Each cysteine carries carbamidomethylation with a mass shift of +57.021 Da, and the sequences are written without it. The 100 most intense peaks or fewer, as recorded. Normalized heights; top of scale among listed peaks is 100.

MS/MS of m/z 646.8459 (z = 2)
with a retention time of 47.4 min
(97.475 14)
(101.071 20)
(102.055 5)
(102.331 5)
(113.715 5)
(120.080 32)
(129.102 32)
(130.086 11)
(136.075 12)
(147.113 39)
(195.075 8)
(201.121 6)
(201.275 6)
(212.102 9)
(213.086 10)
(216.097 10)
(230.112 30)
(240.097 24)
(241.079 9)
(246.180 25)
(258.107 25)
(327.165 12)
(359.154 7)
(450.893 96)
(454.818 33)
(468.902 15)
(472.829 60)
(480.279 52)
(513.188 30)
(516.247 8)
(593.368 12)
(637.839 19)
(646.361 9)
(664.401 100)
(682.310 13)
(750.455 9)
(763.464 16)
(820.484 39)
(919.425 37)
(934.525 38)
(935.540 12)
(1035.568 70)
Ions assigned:
y1 +K	147.11
y2 +V	246.18
y4 +SF	480.28
y5 +I	593.37
y6 +A	664.40
y7 +V	763.46
y8 +G	820.48
y9 +N	934.53
y10 +T	1035.57
b2 +QE	258.11
b3 +T	359.15
y1-H2O	129.10
y1-NH3	130.09
b2-H2O	240.10
b2-NH3	241.08
b5-NH3	513.19
b7-H2O	682.31
a1	101.07
a2	230.11
precursor-H2O++	637.84
internal-IS	201.12
internal-TN	216.10
E immonium	102.06
F immonium	120.08
Ranked matches: {"QETNGVAISFVK": "99%"}
PTMs: none; Matched intensity: 65%; Bonds covered: 9 of 11; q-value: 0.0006; Neutral mass: 1291.677 Da

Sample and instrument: Species sampled: Paramecium tetraurelia. The proteins had been digested by trypsin. The spectra were recorded on timsTOF Pro 2.